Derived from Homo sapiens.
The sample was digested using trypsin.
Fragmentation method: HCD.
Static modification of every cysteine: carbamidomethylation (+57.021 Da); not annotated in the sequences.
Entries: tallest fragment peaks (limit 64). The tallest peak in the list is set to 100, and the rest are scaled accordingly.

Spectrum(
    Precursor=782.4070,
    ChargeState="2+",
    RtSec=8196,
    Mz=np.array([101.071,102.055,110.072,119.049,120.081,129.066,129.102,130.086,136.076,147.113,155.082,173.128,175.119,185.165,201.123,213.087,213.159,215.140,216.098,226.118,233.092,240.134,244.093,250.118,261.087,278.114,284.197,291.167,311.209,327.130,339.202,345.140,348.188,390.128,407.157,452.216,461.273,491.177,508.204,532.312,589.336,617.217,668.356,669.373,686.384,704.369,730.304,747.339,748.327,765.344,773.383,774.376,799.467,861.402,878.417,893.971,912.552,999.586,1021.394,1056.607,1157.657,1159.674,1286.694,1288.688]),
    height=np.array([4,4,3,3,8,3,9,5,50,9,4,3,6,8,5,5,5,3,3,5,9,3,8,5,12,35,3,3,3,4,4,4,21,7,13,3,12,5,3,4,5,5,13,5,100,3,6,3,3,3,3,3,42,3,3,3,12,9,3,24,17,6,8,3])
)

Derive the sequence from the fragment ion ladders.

The precursor at m/z 782.4070, charge 2+, has a neutral mass of 1562.799 Da.

y ions, from the C-terminus, starting at water plus a proton (19.018):
y1 147.113: +128.095 = K
y3 291.167: +144.054 = perhaps G + S (order unknown)
y4 348.188: +57.021 = G
y5 461.273: +113.085 = L/I
y6 532.312: +71.039 = A
y7 589.336: +57.024 = G
y8 686.384: +97.048 = P
y9 799.467: +113.083 = L/I
y10 912.552: +113.085 = L/I
y11 999.586: +87.034 = S
y12 1056.607: +57.021 = G
y13 1157.657: +101.050 = T
y14 1286.694: +129.037 = E
What remains between the final y ion and the whole peptide (MH+)? 277.11 = perhaps N + Y (order unknown)

b ladder, starting at 1.007 for a proton, read from the N-terminus:
b2 278.114: +277.107 = perhaps N + Y (order unknown)
b3 407.157: +129.043 = E
b4 508.204: +101.047 = T
b ion 765.344: +257.140 = perhaps E + K, or R + T (order unknown)

From these steps alone: [277.107 Da]ETGSLLPGALG[144.054 Da]K. Mass does not tell L from I, so L stands for either.

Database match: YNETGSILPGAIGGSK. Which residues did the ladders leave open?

- YN: calculated 277.106, observed 277.107
- GS: calculated 144.053, observed 144.054
Total: 1562.794 Da calculated, 1562.799 Da from the precursor.

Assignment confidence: very high, 99%
Explained peaks:
101.071,internal-GA-CO
102.055,imm(E)
129.066,internal-GA
129.102,y(1)-H2O
130.086,y(1)-NH3
136.076,imm(Y)
147.113,y(1)
155.082,internal-PG
173.128,internal-SI-CO
201.123,internal-SI
216.098,internal-NE-CO
226.118,internal-PGA
244.093,internal-NE
250.118,a(2)
261.087,b(2)-NH3
278.114,b(2)
291.167,y(3)
327.130,internal-NET-H2O
339.202,internal-LPGA
345.140,internal-NET
348.188,y(4)
390.128,b(3)-NH3
407.157,b(3)
461.273,y(5)
491.177,b(4)-NH3
508.204,b(4)
532.312,y(6)
589.336,y(7)
686.384,y(8)
747.339,b(7)-H2O
765.344,b(7)
799.467,y(9)
861.402,b(8)-NH3
912.552,y(10)
999.586,y(11)
1056.607,y(12)
1157.657,y(13)
1286.694,y(14)